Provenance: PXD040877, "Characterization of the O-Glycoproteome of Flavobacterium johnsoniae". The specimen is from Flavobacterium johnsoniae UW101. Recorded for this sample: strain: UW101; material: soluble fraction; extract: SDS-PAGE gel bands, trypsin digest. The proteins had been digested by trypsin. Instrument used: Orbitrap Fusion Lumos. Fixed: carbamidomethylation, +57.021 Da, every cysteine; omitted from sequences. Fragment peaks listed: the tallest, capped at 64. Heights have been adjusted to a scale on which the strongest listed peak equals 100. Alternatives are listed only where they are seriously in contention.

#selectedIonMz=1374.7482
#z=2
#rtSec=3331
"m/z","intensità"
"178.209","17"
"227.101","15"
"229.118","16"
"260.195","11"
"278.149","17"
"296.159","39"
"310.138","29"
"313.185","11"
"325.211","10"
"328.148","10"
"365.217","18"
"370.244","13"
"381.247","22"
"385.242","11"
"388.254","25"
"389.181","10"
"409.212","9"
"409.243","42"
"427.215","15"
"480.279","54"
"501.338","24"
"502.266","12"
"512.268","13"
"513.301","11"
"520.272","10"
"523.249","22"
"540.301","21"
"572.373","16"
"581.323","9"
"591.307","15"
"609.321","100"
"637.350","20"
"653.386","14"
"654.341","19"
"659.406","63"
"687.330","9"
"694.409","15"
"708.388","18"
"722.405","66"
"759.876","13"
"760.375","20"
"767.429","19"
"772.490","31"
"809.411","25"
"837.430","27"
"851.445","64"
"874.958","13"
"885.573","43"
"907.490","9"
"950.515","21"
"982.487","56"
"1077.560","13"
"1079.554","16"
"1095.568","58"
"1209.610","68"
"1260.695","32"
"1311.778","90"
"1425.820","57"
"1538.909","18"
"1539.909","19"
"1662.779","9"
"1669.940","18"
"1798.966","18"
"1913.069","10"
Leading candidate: VEPPTLAEIEMINPETVIISAIQLK
Match probability: 98%
Chemical formula: C124H210N28O39S | Monoisotopic mass: 2747.5031 Da | Explained intensity: 58% | Cleavages seen: 16 of 24 | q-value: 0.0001 | Species: Flavobacterium johnsoniae | Measured neutral mass: 2747.482 Da
Labelled peaks: 229.118 b2 | 260.195 y2 | 278.149 int PPT-H2O | 296.159 int PPT | 310.138 int PET-H2O | 313.185 int AIQ | 328.148 int PET | 370.244 y3-H2O | 385.242 int IISA | 388.254 y3 | 409.243 int PPTL | 427.215 int PETV | 480.279 int PPTLA | 501.338 y4 | 512.268 int PTLAE | 540.301 int PETVI | 572.373 y5 | 609.321 int PPTLAE | 637.350 b6 | 653.386 int PETVII | 659.406 y6 | 708.388 b7 | 772.490 y7 | 837.430 b8 | 885.573 y8 | 950.515 b9 | 1079.554 b10 | 1260.695 y23^2 | 1311.778 y12 | 1425.820 y13 | 1538.909 y14 | 1539.909 y14 13C | 1669.940 y15